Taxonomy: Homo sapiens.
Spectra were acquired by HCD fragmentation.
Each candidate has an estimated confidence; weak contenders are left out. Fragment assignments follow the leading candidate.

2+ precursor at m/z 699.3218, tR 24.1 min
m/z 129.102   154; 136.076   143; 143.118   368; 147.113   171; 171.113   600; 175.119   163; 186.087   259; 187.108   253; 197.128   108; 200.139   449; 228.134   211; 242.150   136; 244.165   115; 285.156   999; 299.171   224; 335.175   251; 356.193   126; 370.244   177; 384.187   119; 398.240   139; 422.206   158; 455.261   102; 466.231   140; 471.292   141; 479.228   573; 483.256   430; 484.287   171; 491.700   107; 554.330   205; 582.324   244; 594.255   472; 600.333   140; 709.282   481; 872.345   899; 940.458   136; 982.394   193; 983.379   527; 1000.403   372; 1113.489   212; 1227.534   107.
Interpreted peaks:
y1 147.113
y3 335.175
y4 422.206
y5 479.228
y6 594.255
y7 709.282
y8 872.345
y9 1000.403
y10 1113.489
y11 1227.534
b2 171.113
b3 285.156
b4 398.240
y1-H2O 129.102
y9-H2O 982.394
y9-NH3 983.379
y9-H2O++ 491.700
a2 143.118
a4 370.244
int(AN) 186.087
int(NL-CO) 200.139
int(NL) 228.134
int(LQ) 242.150
int(ANL) 299.171
int(NLQ) 356.193
immonium Y 136.076
Putative IDs:
1. VANLQYDDGSGMK (99%)
Mods: none | Error: -0.2 ppm | Cleavages seen: 10 of 12 | Taxon: Homo sapiens